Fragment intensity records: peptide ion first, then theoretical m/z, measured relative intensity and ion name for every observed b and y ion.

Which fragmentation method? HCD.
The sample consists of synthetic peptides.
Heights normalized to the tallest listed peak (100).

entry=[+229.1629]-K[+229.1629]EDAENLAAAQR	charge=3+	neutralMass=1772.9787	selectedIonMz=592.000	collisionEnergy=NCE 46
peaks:
    <1187.565, 4> y11
    <1145.620, 7> b6
    <1058.522, 6> y10
    <1031.577, 4> b5
    <943.496, 27> y9
    <902.535, 3> b4
    <872.458, 5> y8
    <831.498, 7> b3
    <743.416, 15> y7
    <700.893, 2> b9++
    <665.374, 11> b8++
    <629.856, 24> b7++
    <629.373, 13> y6
    <587.428, 2> b1
    <573.314, 100> b6++
    <516.289, 61> y5
    <451.771, 16> b4++
    <445.252, 12> y4
    <416.252, 79> b3++
    <374.215, 7> y3
    <358.739, 10> b2++
    <303.178, 5> y2
    <294.218, 5> b1++
    <175.119, 48> y1
END

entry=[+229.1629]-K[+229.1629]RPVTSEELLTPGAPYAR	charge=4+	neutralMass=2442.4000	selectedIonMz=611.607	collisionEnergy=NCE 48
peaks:
    <1385.815, 5> b8
    <1256.773, 3> b7
    <832.431, 7> y8
    <749.953, 11> b9++
    <731.383, 68> y7
    <693.411, 100> b8++
    <634.331, 58> y6
    <628.890, 65> b7++
    <587.428, 7> b1
    <577.309, 14> y5
    <564.369, 11> b6++
    <520.853, 3> b5++
    <506.272, 52> y4
    <470.329, 3> b4++
    <462.610, 12> b8+++
    <419.596, 8> b7+++
    <409.219, 10> y3
    <372.268, 6> b2++
    <366.195, 6> y7++
    <294.218, 7> b1++
    <253.640, 4> y4++
    <246.156, 8> y2
    <175.119, 71> y1
END

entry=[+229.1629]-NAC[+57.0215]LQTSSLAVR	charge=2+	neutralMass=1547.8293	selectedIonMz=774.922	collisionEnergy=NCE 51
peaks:
    <1004.503, 2> b7
    <917.471, 3> b6
    <861.479, 1> y8
    <816.424, 16> b5
    <733.420, 3> y7
    <688.365, 28> b4
    <575.281, 100> b3
    <545.341, 3> y5
    <458.309, 6> y4
    <415.250, 48> b2
    <345.224, 8> y3
    <344.213, 73> b1
    <274.187, 6> y2
    <175.119, 79> y1
END

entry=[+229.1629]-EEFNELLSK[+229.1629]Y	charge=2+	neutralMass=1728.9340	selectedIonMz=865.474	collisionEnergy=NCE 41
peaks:
    <1371.736, 3> y9
    <1242.693, 6> y8
    <1191.609, 9> b8
    <1104.578, 22> b7
    <1095.625, 6> y7
    <991.493, 52> b6
    <981.582, 7> y6
    <878.409, 100> b5
    <852.539, 19> y5
    <774.937, 4> b9++
    <749.367, 42> b4
    <739.455, 27> y4
    <635.324, 27> b3
    <626.371, 49> y3
    <539.339, 22> y2
    <488.255, 60> b2
    <359.213, 46> b1
END

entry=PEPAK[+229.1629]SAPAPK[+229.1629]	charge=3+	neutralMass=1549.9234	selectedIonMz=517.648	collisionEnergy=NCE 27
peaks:
    <910.520, 9> b7
    <799.488, 6> y6
    <727.443, 2> y10++
    <712.456, 3> y5
    <662.921, 56> y9++
    <641.418, 100> y4
    <614.395, 2> y8++
    <578.876, 3> y7++
    <544.366, 4> y3
    <539.808, 9> b9++
    <504.290, 2> b8++
    <473.328, 34> y2
    <455.763, 89> b7++
    <420.245, 8> b6++
    <376.729, 18> b5++
    <376.276, 2> y1
    <321.213, 15> y4++
    <237.168, 3> y2++
    <227.103, 32> b2
END